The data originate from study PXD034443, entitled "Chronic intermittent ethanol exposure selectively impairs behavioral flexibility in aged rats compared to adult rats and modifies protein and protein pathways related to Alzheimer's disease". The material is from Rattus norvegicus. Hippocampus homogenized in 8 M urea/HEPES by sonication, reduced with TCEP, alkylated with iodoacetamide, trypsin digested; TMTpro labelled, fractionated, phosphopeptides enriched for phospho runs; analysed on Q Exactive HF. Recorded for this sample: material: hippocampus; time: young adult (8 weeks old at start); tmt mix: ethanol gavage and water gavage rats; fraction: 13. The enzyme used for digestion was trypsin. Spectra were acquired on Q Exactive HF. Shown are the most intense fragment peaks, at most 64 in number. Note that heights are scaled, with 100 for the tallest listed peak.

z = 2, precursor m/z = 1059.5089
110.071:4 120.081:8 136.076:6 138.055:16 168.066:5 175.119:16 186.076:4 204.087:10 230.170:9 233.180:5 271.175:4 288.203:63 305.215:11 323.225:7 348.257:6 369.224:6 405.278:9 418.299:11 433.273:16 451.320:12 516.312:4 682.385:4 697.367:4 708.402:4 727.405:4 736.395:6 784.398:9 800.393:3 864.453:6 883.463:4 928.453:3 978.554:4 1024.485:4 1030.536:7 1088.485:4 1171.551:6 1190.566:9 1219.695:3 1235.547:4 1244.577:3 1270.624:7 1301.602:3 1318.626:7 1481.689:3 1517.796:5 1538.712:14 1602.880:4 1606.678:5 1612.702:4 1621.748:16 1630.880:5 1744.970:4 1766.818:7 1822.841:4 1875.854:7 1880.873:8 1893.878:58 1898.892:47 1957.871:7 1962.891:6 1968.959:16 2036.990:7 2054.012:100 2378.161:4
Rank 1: [+304.2071]-QM[+15.9949]GYQC[+57.0215]FVSFFDLR - 0.99
Theoretical neutral mass: 2117.0035 Da; Precursor mass error: -0.1 ppm; Cleavages seen: 11 of 13; Source protein: Eukaryotic translation initiation factor 3 subunit I (Eif3i, B0BNA7); Taxon: Rattus norvegicus; Stretches of unproven order: F10-D12
Annotated peaks:
110.071 4 ?
120.081 8 imm. F
136.076 6 imm. Y
138.055 16 ?
168.066 5 ?
175.119 16 y1
186.076 4 ?
204.087 10 ?
230.170 9 ?
233.180 5 ?
271.175 4 y2-NH3
288.203 63 y2
305.215 11 intact tag
323.225 7 ?
348.257 6 ?
369.224 6 ?
405.278 9 a1
418.299 11 ?
433.273 16 b1
451.320 12 ?
516.312 4 b2-CH4SO
682.385 4 ?
697.367 4 y5
708.402 4 ?
727.405 4 ?
736.395 6 b4-CH4SO
784.398 9 y6
800.393 3 b4
864.453 6 b5-CH4SO
883.463 4 y7
928.453 3 b5
978.554 4 ?
1024.485 4 b6-CH4SO
1030.536 7 y8
1088.485 4 b6
1171.551 6 b7-CH4SO
1190.566 9 y9
1219.695 3 ?
1235.547 4 b7
1244.577 3 ?
1270.624 7 b8-CH4SO
1301.602 3 y10-NH3
1318.626 7 y10
1481.689 3 y11
1517.796 5 ?
1538.712 14 y12
1602.880 4 ?
1606.678 5 ?
1612.702 4 ?
1621.748 16 y13-CH4SO
1630.880 5 ?
1744.970 4 ?
1766.818 7 b12-CH4SO
1822.841 4 ?
1875.854 7 ?
1880.873 8 ?
1893.878 58 ?
1898.892 47 ?
1957.871 7 ?
1962.891 6 ?
1968.959 16 ?
2036.990 7 ?
2054.012 100 ?
2378.161 4 ?